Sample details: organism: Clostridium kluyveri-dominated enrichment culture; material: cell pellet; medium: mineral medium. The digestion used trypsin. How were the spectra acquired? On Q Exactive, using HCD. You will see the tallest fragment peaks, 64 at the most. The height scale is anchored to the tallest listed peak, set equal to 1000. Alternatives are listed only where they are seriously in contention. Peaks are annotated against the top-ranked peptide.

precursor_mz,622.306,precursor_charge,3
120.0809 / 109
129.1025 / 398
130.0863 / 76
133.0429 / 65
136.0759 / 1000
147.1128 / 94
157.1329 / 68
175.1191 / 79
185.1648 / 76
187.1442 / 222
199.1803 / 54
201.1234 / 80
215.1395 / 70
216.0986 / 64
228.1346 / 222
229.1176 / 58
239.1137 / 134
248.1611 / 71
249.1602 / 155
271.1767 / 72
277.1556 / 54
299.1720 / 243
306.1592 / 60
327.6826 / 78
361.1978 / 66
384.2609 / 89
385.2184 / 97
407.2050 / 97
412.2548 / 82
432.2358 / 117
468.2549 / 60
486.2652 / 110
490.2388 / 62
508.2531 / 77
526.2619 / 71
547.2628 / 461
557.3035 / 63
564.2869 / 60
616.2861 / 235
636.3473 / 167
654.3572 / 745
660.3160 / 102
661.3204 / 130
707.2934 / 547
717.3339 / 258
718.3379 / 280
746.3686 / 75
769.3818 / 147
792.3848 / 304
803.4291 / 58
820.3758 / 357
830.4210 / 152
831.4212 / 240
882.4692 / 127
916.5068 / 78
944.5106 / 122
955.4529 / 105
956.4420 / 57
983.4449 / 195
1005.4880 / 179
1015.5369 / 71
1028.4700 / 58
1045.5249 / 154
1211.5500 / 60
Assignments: 136.0759 Y immonium; 654.3572 y(6); 707.2934 b(6); 547.2628 b(5); 129.1025 y(1)-H2O; 820.3758 b(7); 792.3848 a(7); 717.3339 y(12)^2; 983.4449 b(8); 636.3473 y(6)-H2O; 249.1602 internal IY-CO; 1045.5249 y(9); 769.3818 y(7); 239.1137 internal TH; 882.4692 y(8); 432.2358 b(4); 486.2652 y(4); 120.0809 F immonium; 385.2184 y(3); 407.2050 internal PATH; 147.1128 y(1); 201.1234 internal LD-CO; 327.6826 y(6)^2; 508.2531 internal PATHT; 130.0863 y(1)-NH3; 248.1611 y(2); 361.1978 b(3); 133.0429 C(cam) immonium; 557.3035 y(5); 1211.5500 b(10); 468.2549 y(4)-H2O; 229.1176 internal LD; 277.1556 internal IY
Proposed sequence: RGFADC(+57.02)IYLDPATHTK (0.99)
Modifications: carbamidomethylation on C6 | Chemical formula: C82H125N23O25S | Matched intensity: 65% | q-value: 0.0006